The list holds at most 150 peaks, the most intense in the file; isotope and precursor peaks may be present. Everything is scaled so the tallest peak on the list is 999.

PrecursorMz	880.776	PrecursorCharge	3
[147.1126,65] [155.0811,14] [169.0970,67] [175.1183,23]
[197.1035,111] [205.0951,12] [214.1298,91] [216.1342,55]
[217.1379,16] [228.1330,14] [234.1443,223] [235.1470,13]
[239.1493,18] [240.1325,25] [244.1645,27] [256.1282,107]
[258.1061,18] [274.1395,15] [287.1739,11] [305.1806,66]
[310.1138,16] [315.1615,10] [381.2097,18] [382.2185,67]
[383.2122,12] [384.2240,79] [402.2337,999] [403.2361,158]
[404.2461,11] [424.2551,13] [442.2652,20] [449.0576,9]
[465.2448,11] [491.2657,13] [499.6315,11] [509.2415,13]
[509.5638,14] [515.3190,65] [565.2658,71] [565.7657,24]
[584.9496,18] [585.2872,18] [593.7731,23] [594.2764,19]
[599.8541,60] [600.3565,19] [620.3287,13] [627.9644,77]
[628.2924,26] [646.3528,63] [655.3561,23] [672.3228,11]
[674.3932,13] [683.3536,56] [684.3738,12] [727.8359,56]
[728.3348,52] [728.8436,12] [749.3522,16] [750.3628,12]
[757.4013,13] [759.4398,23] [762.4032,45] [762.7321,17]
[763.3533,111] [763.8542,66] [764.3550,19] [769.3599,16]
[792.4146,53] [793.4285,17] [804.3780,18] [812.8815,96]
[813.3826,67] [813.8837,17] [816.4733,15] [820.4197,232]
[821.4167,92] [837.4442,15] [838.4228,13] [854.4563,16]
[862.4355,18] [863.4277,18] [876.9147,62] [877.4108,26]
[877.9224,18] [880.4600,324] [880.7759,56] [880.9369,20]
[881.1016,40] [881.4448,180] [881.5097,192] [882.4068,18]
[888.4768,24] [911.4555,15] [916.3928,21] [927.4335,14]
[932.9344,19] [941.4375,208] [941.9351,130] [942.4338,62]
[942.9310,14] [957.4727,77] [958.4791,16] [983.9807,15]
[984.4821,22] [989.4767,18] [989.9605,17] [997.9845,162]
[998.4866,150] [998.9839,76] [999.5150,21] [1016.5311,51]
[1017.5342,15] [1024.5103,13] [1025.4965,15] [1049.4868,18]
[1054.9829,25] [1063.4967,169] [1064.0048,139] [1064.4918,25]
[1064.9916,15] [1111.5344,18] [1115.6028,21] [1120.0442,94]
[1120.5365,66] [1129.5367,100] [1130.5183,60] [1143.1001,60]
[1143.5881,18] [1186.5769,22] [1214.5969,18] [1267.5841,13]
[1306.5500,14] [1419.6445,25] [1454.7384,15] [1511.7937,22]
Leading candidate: GRPAPGFHHGDGPGNAVQEIMIPASK - 99%
PTMs: none | Molecular formula: C115H178N36O34S | Calculated mass: 2639.3027 Da | Explained intensity: 72% | Bond coverage: 18 of 25 | Species: Homo sapiens | Residues the ladder does not order: G1-R2, P3-A4, P5-F7, G10-D11, P13-N15
Identified fragments: 147.1126 y1; 155.0811 PG internal; 169.0970 PA internal; 197.1035 b2-NH3; 205.0951 GF internal; 214.1298 b2; 216.1342 y2-H2O; 217.1379 y2-H2O iso1; 228.1330 VQ internal; 234.1443 y2; 235.1470 y2 iso1; 256.1282 PAS internal; 258.1061 QE internal; 287.1739 y3-H2O; 305.1806 y3; 310.1138 HGD internal; 382.2185 b4; 384.2240 y4-H2O; 402.2337 y4; 403.2361 y4 iso1; 515.3190 y5; 565.2658 b11++; 565.7657 b11++ iso1; 593.7731 b12++; 594.2764 b12++ iso1; 646.3528 y6; 683.3536 b7; 727.8359 b15++; 728.3348 b15++ iso1; 759.4398 y7; 763.3533 b16++; 763.8542 b16++ iso1; 764.3550 b16++ iso2; 804.3780 b17-NH3++; 812.8815 b17++; 813.3826 b17++ iso1; 813.8837 b17++ iso2; 820.4197 b8; 821.4167 b8 iso1; 876.9147 b18++; 877.4108 b18++ iso1; 880.7759 prec+++; 888.4768 y8; 932.9344 b19-NH3++; 941.4375 b19++; 941.9351 b19++ iso1; 942.4338 b19++ iso2; 942.9310 b19++ iso3; 957.4727 b9; 958.4791 b9 iso1; 989.4767 b20-NH3++; 997.9845 b20++; 998.4866 b20++ iso1; 998.9839 b20++ iso2; 999.5150 y9-NH3; 1016.5311 y9; 1017.5342 y9 iso1; 1054.9829 b21-NH3++; 1063.4967 b21++; 1064.0048 b21++ iso1; 1111.5344 b11-H2O; 1115.6028 y10; 1120.0442 b22++; 1120.5365 b22++ iso1; 1129.5367 b11; 1454.7384 y14; 1511.7937 y15

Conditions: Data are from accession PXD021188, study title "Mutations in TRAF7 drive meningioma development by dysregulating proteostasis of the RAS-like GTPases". Material from Homo sapiens was analysed. Experimental condition: material: primary meningeal cells; extract: tryptic digest, total proteome. The protease used was trypsin. Source instrument: Q Exactive HF.